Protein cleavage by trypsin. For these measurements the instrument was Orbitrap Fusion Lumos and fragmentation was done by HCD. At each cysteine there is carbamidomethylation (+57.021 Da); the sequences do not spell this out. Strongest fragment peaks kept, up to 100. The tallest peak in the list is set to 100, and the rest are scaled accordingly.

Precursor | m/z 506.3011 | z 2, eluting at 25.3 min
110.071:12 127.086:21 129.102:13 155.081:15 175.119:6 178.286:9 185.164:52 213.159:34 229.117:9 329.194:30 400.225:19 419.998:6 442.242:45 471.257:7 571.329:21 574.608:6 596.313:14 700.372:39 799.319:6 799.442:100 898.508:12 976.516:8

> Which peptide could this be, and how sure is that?
IVVEK(+114.04)PGR
Confidence in the match: 0.99

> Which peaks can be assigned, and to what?
175.119 = y1, 329.194 = y3, 571.329 = y4, 700.372 = y5, 799.442 = y6, 400.225 = y6²⁺, 898.508 = y7, 213.159 = b2, 185.164 = a2, 127.086 = int. PG-CO, 155.081 = int. PG, 229.117 = int. VE, 471.257 = int. VEK(+114.04)

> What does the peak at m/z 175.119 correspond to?
Peak at m/z 175.119, assigned y1: the last residue (R), charge 1+.

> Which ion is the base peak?
You are looking at y6 at m/z 799.442, which corresponds to the last 6 residues (VEKPGR), charge 1+.

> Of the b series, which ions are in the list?
b2.

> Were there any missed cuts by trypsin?
None present.